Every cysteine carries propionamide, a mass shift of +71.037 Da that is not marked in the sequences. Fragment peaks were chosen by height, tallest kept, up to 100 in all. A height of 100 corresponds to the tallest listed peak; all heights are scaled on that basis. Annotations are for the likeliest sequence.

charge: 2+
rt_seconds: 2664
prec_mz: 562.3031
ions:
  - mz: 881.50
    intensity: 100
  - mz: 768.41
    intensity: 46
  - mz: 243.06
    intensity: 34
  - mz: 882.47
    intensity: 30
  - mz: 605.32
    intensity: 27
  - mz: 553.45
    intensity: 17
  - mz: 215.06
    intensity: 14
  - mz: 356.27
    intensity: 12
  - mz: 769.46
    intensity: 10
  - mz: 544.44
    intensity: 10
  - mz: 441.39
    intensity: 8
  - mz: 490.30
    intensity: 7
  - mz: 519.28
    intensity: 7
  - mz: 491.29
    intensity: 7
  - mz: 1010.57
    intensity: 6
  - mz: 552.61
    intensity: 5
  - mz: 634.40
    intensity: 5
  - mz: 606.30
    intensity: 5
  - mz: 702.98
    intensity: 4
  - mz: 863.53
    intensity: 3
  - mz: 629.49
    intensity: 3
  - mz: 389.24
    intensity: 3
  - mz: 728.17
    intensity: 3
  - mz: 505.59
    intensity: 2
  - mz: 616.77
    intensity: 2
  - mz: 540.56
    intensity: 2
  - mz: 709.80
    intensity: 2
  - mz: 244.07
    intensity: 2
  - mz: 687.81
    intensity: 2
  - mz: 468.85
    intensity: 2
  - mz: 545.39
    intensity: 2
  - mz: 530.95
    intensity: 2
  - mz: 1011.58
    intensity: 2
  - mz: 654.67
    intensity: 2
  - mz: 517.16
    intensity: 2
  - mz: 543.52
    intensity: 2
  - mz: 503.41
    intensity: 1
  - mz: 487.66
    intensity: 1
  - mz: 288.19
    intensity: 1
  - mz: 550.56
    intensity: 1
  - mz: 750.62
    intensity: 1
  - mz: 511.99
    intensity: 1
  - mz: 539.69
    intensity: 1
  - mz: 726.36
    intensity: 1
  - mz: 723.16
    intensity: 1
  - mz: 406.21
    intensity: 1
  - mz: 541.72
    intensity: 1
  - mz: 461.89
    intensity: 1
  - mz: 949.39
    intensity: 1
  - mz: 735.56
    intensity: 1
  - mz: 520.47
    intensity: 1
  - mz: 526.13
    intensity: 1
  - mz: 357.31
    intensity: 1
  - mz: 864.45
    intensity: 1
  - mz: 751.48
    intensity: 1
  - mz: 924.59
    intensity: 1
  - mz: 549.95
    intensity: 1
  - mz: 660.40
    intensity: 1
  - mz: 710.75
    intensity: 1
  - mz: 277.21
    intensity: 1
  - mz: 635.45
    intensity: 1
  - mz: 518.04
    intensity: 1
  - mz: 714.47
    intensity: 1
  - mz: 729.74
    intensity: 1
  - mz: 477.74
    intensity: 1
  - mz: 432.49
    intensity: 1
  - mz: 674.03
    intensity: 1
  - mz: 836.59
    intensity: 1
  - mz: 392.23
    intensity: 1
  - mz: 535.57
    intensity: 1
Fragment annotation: 389.24 [y_3 +TLR], 490.30 [y_4 +T], 605.32 [y_5 +D], 768.41 [y_6 +Y], 881.50 [y_7 +L], 441.39 [y_7++], 1010.57 [y_8 +E], 243.06 [b_2 +IE], 356.27 [b_3 +L], 519.28 [b_4 +Y], 634.40 [b_5 +D], 863.53 [y_7-H2O], 215.06 [a_2], 553.45 [p-H2O++], 357.31 [b_3 isotope], 520.47 [b_4 isotope], 635.45 [b_5 isotope], 769.46 [y_6 isotope], 882.47 [y_7 isotope], 1011.58 [y_8 isotope]
Peptide call: IELYDTTLR (confidence 99%)
Elemental formula: C50H82N12O17; Monoisotopic mass: 1122.5921 Da; Mass error: -0.4 ppm; Explained intensity: 78%; Cleavages seen: 6 of 8; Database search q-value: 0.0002; Measured neutral mass: 1122.592 Da; Stretches of unproven order: T7-R9

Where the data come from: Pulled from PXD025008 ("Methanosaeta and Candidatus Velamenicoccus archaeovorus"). Peptides were generated by digestion with trypsin. Data were collected with CID fragmentation on LTQ Orbitrap Velos. Fragments were measured at unit resolution, so match them within 0.5 m/z.